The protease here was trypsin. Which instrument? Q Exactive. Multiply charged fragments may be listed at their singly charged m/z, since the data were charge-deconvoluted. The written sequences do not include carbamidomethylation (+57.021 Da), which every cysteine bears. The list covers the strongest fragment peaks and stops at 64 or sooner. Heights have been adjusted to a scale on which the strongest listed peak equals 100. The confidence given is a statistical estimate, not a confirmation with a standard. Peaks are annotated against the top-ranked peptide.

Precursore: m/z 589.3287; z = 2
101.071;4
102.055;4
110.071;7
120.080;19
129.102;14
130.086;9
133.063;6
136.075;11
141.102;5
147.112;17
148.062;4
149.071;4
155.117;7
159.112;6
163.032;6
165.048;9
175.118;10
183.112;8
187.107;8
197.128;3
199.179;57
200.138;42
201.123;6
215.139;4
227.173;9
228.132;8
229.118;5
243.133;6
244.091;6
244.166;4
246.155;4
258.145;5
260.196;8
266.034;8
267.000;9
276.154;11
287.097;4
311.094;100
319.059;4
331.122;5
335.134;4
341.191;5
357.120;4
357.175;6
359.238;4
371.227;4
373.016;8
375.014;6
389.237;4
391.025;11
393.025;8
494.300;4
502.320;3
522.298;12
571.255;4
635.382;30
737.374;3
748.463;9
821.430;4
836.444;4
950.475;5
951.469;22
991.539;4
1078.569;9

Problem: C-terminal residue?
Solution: Arginine, written R.

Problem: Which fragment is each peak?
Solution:
175.118 → y1 +R
246.155 → y2 +A
359.238 → y3 +L
522.298 → y4 +Y
635.382 → y5 +I
748.463 → y6 +I
991.539 → y8 +DQ
1078.569 → y9 +S
187.107 → b2 +VS
159.112 → a2
101.071 → imm. Q
136.075 → imm. Y

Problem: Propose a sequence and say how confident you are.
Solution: {"VSDQIIYLAR": "90%"}

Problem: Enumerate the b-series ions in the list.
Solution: b2.